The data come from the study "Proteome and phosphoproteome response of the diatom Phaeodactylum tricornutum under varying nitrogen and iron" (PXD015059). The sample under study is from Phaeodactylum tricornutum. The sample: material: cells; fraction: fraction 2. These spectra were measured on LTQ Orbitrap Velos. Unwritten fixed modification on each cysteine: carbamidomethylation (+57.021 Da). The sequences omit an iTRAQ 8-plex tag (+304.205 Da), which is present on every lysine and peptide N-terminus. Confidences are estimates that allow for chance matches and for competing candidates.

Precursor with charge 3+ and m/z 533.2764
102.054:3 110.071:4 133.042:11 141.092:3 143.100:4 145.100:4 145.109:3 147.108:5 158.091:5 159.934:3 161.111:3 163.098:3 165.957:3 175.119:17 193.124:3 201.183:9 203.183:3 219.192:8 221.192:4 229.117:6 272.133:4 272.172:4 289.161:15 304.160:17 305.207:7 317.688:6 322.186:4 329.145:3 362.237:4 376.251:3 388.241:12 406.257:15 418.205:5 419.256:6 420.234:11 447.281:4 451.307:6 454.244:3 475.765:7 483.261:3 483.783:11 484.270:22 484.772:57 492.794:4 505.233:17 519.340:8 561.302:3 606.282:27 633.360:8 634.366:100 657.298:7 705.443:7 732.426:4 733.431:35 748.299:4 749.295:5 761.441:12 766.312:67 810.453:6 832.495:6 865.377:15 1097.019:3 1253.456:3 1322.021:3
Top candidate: TIDVVCTSENR, 0.99
Modified residues: only the fixed ones
Formula: C58[13C]7H112N19[15N]O24S
Monoisotopic mass: 1596.8084 Da
Bonds covered: 10 of 10
Measured neutral mass: 1596.807 Da
Order not fixed by the main ion series: none
Marked peaks:
102.054: imm E
133.042: imm C(cam)
158.091: y1-NH3
175.119: y1
229.117: internal ID
272.133: y2-NH3
289.161: y2
305.207: intact tag
406.257: b1
418.205: y3
505.233: y4
519.340: b2
606.282: y5
634.366: b3
705.443: a4
733.431: b4
748.299: y6-H2O
749.295: y6-NH3
766.312: y6
832.495: b5
865.377: y7